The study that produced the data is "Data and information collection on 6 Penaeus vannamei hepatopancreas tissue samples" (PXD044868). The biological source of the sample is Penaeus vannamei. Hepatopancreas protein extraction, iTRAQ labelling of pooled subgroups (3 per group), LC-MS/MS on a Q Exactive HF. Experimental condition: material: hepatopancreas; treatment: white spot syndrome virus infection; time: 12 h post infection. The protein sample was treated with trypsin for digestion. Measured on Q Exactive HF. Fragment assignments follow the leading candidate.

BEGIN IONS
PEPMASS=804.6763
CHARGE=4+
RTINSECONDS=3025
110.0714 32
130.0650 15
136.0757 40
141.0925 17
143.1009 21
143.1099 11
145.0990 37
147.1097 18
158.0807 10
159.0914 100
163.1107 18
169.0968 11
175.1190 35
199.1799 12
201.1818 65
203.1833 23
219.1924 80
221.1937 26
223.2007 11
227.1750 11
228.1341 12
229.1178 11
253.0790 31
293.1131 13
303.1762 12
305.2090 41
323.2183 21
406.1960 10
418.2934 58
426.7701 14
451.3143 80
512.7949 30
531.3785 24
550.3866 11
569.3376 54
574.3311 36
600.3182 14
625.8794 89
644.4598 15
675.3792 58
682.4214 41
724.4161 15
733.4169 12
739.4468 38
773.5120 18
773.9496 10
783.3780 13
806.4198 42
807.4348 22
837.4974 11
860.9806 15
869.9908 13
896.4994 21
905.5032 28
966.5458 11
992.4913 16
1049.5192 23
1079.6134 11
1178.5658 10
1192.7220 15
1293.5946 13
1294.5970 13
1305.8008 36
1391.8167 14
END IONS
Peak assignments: 175.1190: y1, 303.1762: y2, 574.3311: y5, 675.3792: y6, 806.4198: y7, 992.4913: y8, 1049.5192: y9, 1178.5658: y10, 1293.5946: y11, 426.7701: b2^2+, 512.7949: b4^2+, 569.3376: b5^2+, 625.8794: b6^2+, 682.4214: b7^2+, 739.4468: b8^2+, 869.9908: b10^2+, 905.5032: b11^2+, 860.9806: b10-H2O^2+, 896.4994: b11-H2O^2+, 199.1799: internal LI-CO, 227.1750: internal LI, 228.1341: internal IN, 229.1178: internal DL, 159.0914: imm. W, 1294.5970: y11 M+1
Best match: (itraq8)-K(itraq8)DGDLIINC(cam)TAIDEGWMTGTIQR
Reliability: 99%
Could also be: nothing close
Formula: C124[13C]14H227N37[15N]2O44S2; Theoretical neutral mass: 3214.6576 Da; Share of listed intensity explained: 44%; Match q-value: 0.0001; Cleavage: one end was not made by the enzyme; Residues the ladder does not order: K1-D2, G3-D4, C9-T10, G19-I21